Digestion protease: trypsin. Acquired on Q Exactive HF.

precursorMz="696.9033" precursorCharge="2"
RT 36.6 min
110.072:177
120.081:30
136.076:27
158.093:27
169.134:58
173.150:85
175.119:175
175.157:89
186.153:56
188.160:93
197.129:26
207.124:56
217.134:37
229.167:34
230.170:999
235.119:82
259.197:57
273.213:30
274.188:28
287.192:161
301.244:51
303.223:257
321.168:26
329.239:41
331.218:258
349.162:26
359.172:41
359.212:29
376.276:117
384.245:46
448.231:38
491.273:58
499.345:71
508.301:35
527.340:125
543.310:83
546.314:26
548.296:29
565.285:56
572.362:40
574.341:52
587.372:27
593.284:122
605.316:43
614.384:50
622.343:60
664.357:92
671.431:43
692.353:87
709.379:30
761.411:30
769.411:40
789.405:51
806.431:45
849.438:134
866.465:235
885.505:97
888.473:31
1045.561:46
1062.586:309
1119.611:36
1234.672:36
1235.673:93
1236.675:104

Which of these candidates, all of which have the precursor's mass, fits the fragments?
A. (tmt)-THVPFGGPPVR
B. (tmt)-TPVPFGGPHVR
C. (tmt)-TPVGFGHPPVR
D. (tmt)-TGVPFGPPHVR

B
Totals of matched b and y ions: 5 for A, 11 for B, 7 for C and 7 for D.

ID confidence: 99%
Fragment ions: y1 = 175.119, y2 = 274.188, y4 = 508.301, y6 = 622.343, y7 = 769.411, y8 = 866.465, y10 = 1062.586, b1 = 331.218, b3 = 527.340, b7 = 885.505, b9 = 1119.611, y1-NH3 = 158.093, y4-NH3 = 491.273, y5-NH3 = 548.296, y6-NH3 = 605.316, y8-NH3 = 849.438, y10-NH3 = 1045.561, a1 = 303.223, a3 = 499.345, internal-PV-CO = 169.134, internal-PV = 197.129, internal-PH-CO = 207.124, internal-PH = 235.119, internal-GGPH = 349.162, internal-PFGG = 359.172, internal-PFGGPH = 593.284, immonium H = 110.072, immonium F = 120.081, tag ion = 230.170